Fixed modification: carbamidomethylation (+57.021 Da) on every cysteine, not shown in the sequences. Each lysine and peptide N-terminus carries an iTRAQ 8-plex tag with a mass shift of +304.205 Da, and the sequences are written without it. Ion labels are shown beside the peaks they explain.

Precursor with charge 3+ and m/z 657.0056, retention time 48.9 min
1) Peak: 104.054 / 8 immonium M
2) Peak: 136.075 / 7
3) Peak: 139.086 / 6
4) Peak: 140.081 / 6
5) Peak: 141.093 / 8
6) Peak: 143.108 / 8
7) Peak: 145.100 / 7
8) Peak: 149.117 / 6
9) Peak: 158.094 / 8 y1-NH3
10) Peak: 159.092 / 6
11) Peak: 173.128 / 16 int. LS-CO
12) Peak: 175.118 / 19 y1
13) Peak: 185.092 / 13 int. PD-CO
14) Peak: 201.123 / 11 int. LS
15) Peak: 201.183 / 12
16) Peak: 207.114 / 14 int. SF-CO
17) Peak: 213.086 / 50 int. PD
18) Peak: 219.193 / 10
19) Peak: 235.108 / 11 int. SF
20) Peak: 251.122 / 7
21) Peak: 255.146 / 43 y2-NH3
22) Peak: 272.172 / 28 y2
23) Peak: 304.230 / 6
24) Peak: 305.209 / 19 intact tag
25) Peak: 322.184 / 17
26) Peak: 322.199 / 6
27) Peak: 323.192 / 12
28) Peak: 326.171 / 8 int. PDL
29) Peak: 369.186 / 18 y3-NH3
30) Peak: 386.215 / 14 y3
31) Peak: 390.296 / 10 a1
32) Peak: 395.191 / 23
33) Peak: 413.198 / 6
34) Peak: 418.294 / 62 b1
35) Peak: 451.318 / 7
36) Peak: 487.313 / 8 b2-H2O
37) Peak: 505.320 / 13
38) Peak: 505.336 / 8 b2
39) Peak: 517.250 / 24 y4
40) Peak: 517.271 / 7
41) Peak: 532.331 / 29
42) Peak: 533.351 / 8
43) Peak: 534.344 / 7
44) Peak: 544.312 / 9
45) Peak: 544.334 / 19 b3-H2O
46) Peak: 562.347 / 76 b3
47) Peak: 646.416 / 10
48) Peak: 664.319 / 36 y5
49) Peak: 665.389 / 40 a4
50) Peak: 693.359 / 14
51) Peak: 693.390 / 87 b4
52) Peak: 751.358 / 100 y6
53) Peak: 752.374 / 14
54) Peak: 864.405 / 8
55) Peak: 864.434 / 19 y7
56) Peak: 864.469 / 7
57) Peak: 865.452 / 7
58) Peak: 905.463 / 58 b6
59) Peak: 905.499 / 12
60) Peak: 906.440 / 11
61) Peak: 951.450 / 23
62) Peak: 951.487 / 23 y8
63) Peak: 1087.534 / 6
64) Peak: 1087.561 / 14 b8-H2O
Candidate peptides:
1. LSGMPDLSLSFMNPR (confident)
Theoretical neutral mass: 1968.0116 Da
Error: -8.4 ppm
Explained intensity: 71%
Protein: AP-3 complex subunit mu-1 (AP3M1, A0ABI7ZZJ7)
Position in protein: 225-239
Organism: Felis catus
Observed mass: 1967.995 Da

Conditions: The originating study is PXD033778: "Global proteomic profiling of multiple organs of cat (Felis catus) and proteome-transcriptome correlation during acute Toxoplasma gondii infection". Sample from Felis catus. Sample conditions: time: 7 days post-infection. Proteolysis: trypsin. Instrument: TripleTOF 5600.